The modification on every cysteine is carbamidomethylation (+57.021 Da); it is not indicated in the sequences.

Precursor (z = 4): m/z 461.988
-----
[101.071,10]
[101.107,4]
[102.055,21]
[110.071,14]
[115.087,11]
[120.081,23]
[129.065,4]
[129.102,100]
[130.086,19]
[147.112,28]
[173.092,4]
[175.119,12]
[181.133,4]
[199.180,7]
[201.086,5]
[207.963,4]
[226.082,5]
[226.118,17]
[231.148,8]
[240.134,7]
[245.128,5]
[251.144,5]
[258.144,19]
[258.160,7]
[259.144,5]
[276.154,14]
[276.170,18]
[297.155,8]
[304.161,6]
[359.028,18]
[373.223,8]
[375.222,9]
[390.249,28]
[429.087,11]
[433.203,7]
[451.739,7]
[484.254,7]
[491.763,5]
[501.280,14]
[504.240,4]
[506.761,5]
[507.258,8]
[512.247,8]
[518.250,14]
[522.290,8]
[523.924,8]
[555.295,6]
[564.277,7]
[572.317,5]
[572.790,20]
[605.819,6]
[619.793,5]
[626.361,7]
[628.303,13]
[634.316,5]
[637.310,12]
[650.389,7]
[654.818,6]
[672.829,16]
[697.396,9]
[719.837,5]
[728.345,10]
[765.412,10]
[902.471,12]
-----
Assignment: KFPQAENQHDKFVEK
Certainty: confident
Mods: none | Matched intensity: 71% | Bonds covered: 12 of 14 | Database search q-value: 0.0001 | Protein: Protein diaphanous homolog 2 (DIAPH2, O60879) | Taxon: Homo sapiens | Observed mass: 1843.923 Da | Residues whose order the peaks leave open: K1-F2, N7-Q8
Interpreted peaks:
-----
[101.071,10] [immonium Q]
[101.107,4] [a1]
[102.055,21] [immonium E]
[110.071,14] [immonium H]
[115.087,11] [unassigned]
[120.081,23] [immonium F]
[129.065,4] [unassigned]
[129.102,100] [y1-H2O]
[130.086,19] [y1-NH3]
[147.112,28] [y1]
[173.092,4] [internal AE-CO]
[175.119,12] [unassigned]
[181.133,4] [unassigned]
[199.180,7] [unassigned]
[201.086,5] [internal AE]
[207.963,4] [unassigned]
[226.082,5] [unassigned]
[226.118,17] [internal PQ]
[231.148,8] [unassigned]
[240.134,7] [unassigned]
[245.128,5] [internal FP]
[251.144,5] [b4++]
[258.144,19] [y2-H2O]
[258.160,7] [b2-H2O]
[259.144,5] [b2-NH3]
[276.154,14] [y2]
[276.170,18] [b2]
[297.155,8] [internal PQA]
[304.161,6] [unassigned]
[359.028,18] [unassigned]
[373.223,8] [b3]
[375.222,9] [y3]
[390.249,28] [unassigned]
[429.087,11] [unassigned]
[433.203,7] [unassigned]
[451.739,7] [y7++]
[484.254,7] [b4-NH3]
[491.763,5] [unassigned]
[501.280,14] [b4]
[504.240,4] [unassigned]
[506.761,5] [y8-H2O++]
[507.258,8] [y8-NH3++]
[512.247,8] [unassigned]
[518.250,14] [unassigned]
[522.290,8] [y4]
[523.924,8] [unassigned]
[555.295,6] [b5-NH3]
[564.277,7] [y9-NH3++]
[572.317,5] [b5]
[572.790,20] [y9++]
[605.819,6] [unassigned]
[619.793,5] [unassigned]
[626.361,7] [unassigned]
[628.303,13] [y10-H2O++]
[634.316,5] [unassigned]
[637.310,12] [y10++]
[650.389,7] [y5]
[654.818,6] [unassigned]
[672.829,16] [y11++]
[697.396,9] [unassigned]
[719.837,5] [unassigned]
[728.345,10] [y12-NH3++]
[765.412,10] [y6]
[902.471,12] [y7]
-----

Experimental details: Biological source: Homo sapiens. The sample: material: right atrium biopsy; clinical group: mitral valve regurgitation; fraction: 12. Digestion of the proteins employed trypsin. Measured on Q Exactive (HCD).